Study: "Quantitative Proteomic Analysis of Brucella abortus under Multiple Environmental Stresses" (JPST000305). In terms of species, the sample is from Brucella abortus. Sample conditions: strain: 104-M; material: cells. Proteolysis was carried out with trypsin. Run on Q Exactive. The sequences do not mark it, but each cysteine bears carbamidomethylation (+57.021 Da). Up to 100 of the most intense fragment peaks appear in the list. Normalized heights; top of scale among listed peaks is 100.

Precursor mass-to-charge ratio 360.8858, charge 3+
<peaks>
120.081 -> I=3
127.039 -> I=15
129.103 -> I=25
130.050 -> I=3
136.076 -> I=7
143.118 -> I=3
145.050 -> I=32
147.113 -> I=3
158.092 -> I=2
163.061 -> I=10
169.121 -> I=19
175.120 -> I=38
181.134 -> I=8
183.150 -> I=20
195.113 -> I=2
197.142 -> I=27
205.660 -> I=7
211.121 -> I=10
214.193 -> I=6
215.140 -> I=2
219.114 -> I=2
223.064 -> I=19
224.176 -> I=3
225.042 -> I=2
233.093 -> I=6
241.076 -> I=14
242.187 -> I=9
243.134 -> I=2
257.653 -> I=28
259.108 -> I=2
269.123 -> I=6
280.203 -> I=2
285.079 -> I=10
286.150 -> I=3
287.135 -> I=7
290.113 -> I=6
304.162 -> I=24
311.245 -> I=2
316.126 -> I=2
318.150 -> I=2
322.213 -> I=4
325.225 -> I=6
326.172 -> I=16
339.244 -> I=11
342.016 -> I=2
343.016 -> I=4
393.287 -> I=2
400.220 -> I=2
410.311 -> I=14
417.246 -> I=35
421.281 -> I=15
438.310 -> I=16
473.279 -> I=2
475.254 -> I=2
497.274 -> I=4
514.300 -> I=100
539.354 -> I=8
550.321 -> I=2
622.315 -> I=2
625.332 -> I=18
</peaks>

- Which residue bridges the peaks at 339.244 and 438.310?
  The match is valine (V): gap 99.066, residue mass 99.068.

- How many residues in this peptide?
  The peptide is 9 residues long.

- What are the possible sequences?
  KIPVEPIER (0.99)

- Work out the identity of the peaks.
  y1-NH3 158.092, y1 175.120, a2 214.193, int(IE-CO) 215.140, b2-H2O 224.176, b2 242.187, int(IE) 243.134, y4²⁺ 257.653, y2-H2O 286.150, y2-NH3 287.135, y2 304.162, a3 311.245, b3-NH3 322.213, int(PVE) 326.172, b3 339.244, y3-NH3 400.220, a4 410.311, y3 417.246, b4-NH3 421.281, b4 438.310, y4-NH3 497.274, y4 514.300, b5-NH3 550.321, y5-H2O 625.332

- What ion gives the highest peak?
  That peak, m/z 514.300, is y4: the last 4 residues (PIER), charge 1+.

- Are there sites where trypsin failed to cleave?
  1, C-terminal to K1.